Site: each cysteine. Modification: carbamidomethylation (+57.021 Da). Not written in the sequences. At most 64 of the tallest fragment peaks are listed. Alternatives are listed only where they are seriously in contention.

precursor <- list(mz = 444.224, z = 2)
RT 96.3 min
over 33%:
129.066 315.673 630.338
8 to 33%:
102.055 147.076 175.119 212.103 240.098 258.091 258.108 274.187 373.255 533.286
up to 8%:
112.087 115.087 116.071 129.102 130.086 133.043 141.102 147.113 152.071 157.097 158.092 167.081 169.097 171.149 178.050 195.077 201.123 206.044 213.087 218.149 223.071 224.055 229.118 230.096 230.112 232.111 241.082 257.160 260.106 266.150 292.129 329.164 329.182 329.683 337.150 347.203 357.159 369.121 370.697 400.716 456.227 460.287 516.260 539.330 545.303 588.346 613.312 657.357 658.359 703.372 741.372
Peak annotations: 175.119 = y1, 274.187 = y2, 373.255 = y3, 533.286 = y4, 630.338 = y5, 315.673 = y5^2, 258.108 = b2, 158.092 = y1-NH3, 257.160 = y2-NH3, 516.260 = y4-NH3, 613.312 = y5-NH3, 741.372 = y6-NH3, 240.098 = b2-H2O, 241.082 = b2-NH3, 337.150 = b3-H2O, 102.055 = a1, 230.112 = a2, 230.096 = internal PC-CO, 232.111 = internal CV-CO, 258.091 = internal PC, 260.106 = internal CV, 357.159 = internal PCV, 456.227 = internal PCVV, 112.087 = Imm-R-NH3, 133.043 = Imm-C(cam)
Candidate peptides: {"EQPCVVR": "secure"}
Cleavages seen: 5 of 6; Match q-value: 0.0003; Organism: Brugia malayi; Order not shown by the fragments: E1-Q2

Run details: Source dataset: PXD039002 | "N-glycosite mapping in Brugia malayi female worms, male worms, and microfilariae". The sample is from Brugia malayi. Recorded for this sample: material: whole worms; time: adult male; treatment: PNGase F deglycosylation in 18O water; extract: total tryptic peptides (no enrichment). Digest: trypsin. The mass spectrometer used for acquisition was Q Exactive.